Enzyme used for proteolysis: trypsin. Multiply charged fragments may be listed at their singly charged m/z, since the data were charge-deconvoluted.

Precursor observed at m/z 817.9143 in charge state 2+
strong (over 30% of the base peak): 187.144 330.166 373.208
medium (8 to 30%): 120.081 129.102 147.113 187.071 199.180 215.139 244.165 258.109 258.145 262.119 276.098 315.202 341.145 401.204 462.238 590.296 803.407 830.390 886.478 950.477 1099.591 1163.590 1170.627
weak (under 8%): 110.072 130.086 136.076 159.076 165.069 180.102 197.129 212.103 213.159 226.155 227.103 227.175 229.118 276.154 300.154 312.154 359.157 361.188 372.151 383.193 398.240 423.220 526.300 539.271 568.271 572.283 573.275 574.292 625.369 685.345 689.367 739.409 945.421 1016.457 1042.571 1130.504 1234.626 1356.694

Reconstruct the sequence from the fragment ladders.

A precursor at m/z 817.9143 with charge 2+ means a neutral mass of 1633.814 Da.

y series | from C-terminus | start H2O + H+ (19.018):
y1 147.113: +128.095 = K
y2 244.165: +97.052 = P
y3 315.202: +71.037 = A
y4 462.238: +147.036 = M(+15.99)
y5 590.296: +128.058 = Q
y6 689.367: +99.071 = V
y7 803.407: +114.040 = N
y8 950.477: +147.070 = F
y 1163.590: +213.113 = maybe G + R, or N + V; order not shown
y 1234.626: +71.036 = A
The last y ion falls 400.20 short of MH+, which corresponds to a gap, left open

Take a proton (1.007) as the start and read the b series from the N-terminus:
b2 215.139: +214.132 = maybe L/I + T; order not shown
b3 330.166: +115.027 = D
b4 401.204: +71.038 = A
b 685.345: +284.141 = maybe F + H, or Q + R; order not shown

That gives <214.132>DAA<213.113>FNVQM[+15.9949]APK; these steps do not settle the rest.

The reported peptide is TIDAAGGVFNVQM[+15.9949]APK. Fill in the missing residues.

The gap of 214.132 is TI, calculated 214.132.
The gap of 213.113 is GGV, calculated 213.111.
Peptide mass: 1633.813 Da (calculated).

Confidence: 99%
Labelled peaks:
147.113 → y1
244.165 → y2
315.202 → y3
462.238 → y4
590.296 → y5
689.367 → y6
803.407 → y7
950.477 → y8
1163.590 → y11
1234.626 → y12
215.139 → b2
330.166 → b3
401.204 → b4
685.345 → b8
129.102 → y1-H2O
130.086 → y1-NH3
226.155 → y2-H2O
398.240 → y4-CH4SO
526.300 → y5-CH4SO
573.275 → y5-NH3
625.369 → y6-CH4SO
739.409 → y7-CH4SO
886.478 → y8-CH4SO
1042.571 → y10-CH4SO
1099.591 → y11-CH4SO
1170.627 → y12-CH4SO
1356.694 → y14-CH4SO
197.129 → b2-H2O
312.154 → b3-H2O
383.193 → b4-H2O
568.271 → b7-H2O
187.144 → a2
373.208 → a4
159.076 → int DA-CO
187.071 → int DA
229.118 → int ID
258.109 → int DAA
262.119 → int FN
300.154 → int IDA
361.188 → int VFN
120.081 → immonium F